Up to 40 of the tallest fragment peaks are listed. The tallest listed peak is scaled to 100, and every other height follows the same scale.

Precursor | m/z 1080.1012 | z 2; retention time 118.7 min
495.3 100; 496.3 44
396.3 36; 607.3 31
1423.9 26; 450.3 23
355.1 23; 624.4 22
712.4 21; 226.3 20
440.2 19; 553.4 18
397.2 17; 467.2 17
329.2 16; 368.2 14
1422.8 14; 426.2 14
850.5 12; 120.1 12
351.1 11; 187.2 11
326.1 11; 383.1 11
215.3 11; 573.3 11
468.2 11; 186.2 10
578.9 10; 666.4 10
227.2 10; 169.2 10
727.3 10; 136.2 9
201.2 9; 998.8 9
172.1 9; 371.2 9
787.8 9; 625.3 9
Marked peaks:
ion	m/z
b5	495.3
b5 13C	496.3
b4	396.3
b6-NH3	607.3
b6	624.4
y4	440.2
y5	553.4
a4	368.2
b13 or y13	1422.8
imm(F)	120.1
y2-NH3	187.2
y2-H2O	186.2
y6	666.4
b6 13C	625.3
Top hit: [-17.0265]-QIGNVELPQEAFLAILHVGK
Reliability: strong
Mods: cyclisation to pyroglutamate on the N-terminus; Molecular formula: C100H159N25O28; Backbone bonds with an ion: 6 of 19; Precursor neutral mass: 2158.188 Da

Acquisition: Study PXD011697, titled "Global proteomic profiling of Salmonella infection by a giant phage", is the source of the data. The origin of the sample is Salmonella phage SPN3US. Experimental condition: material: cells; medium: M9CA medium with glucose. Proteins were proteolysed with trypsin. Recorded on Orbitrap Fusion Lumos. Fragments were measured at unit resolution, so match them within 0.5 m/z.